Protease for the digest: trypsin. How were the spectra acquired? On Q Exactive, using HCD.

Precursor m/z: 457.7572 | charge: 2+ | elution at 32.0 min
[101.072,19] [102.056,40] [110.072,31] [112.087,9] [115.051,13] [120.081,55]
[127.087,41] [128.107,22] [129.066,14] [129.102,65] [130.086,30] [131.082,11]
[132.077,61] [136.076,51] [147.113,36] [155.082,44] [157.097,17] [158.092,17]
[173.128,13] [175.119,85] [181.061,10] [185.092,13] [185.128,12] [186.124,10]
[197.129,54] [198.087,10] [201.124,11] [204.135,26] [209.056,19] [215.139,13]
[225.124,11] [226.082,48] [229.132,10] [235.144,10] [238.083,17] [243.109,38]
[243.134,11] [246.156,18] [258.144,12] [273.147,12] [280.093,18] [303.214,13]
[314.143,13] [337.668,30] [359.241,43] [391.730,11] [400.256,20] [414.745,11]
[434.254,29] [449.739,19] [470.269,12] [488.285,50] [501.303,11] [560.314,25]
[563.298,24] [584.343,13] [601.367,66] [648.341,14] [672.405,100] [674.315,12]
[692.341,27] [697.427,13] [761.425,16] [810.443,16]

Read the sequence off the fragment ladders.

Precursor m/z 457.7572 at 2+ works out to 913.500 Da neutral mass.

y series, reading in from the C-terminus, initial value water plus a proton (19.018):
y1 175.119: +156.101 = R
y2 246.156: +71.037 = A
y3 359.241: +113.085 = L/I
y4 488.285: +129.044 = E
y5 601.367: +113.082 = L/I
y6 672.405: +71.038 = A
Whole peptide (MH+) minus the last y ion: 242.10 = a gap that may be N + Q (this step gives no order)

b ladder, read from the N-terminal end, beginning with a proton (1.007):
b2 243.109: +242.102 = a gap that may be N + Q (this step gives no order)
b3 314.143: +71.034 = A

The steps fix (242.102 Da)ALELAR, where a mass stands for residues that they leave open. Mass does not tell L from I, so L stands for either.

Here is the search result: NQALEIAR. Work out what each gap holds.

242.102 Da is NQ, whose residues add up to 242.102.
Total: 913.498 Da calculated, 913.500 Da from the precursor.

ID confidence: 99%
Fragment ions: y6 (672.405) | y1 (175.119) | y5 (601.367) | y4 (488.285) | b2-NH3 (226.082) | y3 (359.241) | immonium E (102.056) | b2 (243.109) | immonium Q (101.072) | y2 (246.156) | y1-NH3 (158.092) | b3 (314.143) | y5-NH3 (584.343) | y4-H2O (470.269) | y7-H2O++ (391.730) | y2-NH3 (229.132) | immonium R-NH3 (112.087)